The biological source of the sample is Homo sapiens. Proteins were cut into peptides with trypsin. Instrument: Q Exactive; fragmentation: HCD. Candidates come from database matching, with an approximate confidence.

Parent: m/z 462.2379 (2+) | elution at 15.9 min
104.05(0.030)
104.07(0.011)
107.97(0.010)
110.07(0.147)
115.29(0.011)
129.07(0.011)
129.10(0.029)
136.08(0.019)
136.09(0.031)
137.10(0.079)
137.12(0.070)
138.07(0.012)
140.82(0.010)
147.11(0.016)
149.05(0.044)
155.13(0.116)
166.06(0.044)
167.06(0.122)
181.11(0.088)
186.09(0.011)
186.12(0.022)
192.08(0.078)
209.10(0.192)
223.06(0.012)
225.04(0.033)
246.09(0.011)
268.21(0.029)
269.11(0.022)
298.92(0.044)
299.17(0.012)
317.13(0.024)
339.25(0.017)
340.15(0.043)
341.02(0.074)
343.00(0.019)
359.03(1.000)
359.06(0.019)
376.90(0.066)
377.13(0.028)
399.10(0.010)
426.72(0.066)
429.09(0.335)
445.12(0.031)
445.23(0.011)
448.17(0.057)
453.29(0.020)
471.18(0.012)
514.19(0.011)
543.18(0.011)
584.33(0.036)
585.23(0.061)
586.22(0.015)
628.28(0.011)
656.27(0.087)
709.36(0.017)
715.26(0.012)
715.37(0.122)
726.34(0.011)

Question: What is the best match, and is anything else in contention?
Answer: AHMMNAIK(+8), high, 99%

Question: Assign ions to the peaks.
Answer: [(155.13, "y1"), (268.21, "y2"), (339.25, "y3"), (453.29, "y4"), (584.33, "y5"), (715.37, "y6"), (426.72, "y7²⁺"), (209.10, "b2"), (340.15, "b3"), (471.18, "b4"), (585.23, "b5"), (656.27, "b6"), (137.12, "y1-H2O"), (181.11, "a2"), (317.13, "int(MNA)"), (377.13, "int(MMN)"), (448.17, "int(MMNA)"), (104.05, "imm. M"), (110.07, "imm. H")]